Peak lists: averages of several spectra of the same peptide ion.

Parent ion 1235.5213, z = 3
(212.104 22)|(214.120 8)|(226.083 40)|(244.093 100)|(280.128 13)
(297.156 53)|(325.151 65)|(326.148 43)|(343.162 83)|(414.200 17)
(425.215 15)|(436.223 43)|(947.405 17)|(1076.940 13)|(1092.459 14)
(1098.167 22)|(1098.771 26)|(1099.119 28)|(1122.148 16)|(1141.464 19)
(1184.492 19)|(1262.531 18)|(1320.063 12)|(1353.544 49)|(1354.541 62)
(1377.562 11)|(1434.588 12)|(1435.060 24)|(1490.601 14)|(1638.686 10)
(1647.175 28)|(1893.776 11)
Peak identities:
  436.22 y4
  1141.46 y11
  1353.54 y13 +PD
  1490.60 y14 +H
  1262.53 y25++
  244.09 b2 +EN
  343.16 b3 +V
  414.20 b4 +A
  226.08 b2-H2O
  325.15 b3-H2O
  212.10 int(PN)
  214.12 int(NV)
  326.15 int(PNN)
  425.22 int(PNNV)
  1354.54 y13 iso1
Hits:
  ENVAPNNVDNNGVN[+0.9840]TGSDGTMLHPDGSSMNNDGMTK: weak, 55%
  ENVAPNNVDNN[+0.9840]GVNTGSDGTMLHPDGSSMNNDGMTK: very weak, 15%
  ENVAPNNVDNNGVNTGSDGTMLHPDGSSMN[+0.9840]NDGMTK: very weak, 5%
  ENVAPNNVDNNGVNTGSDGTMLHPDGSSMNN[+0.9840]DGMTK: very weak, 5%
  none of these: very weak, 20%

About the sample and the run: Species of origin: Escherichia coli. Frag. method: HCD.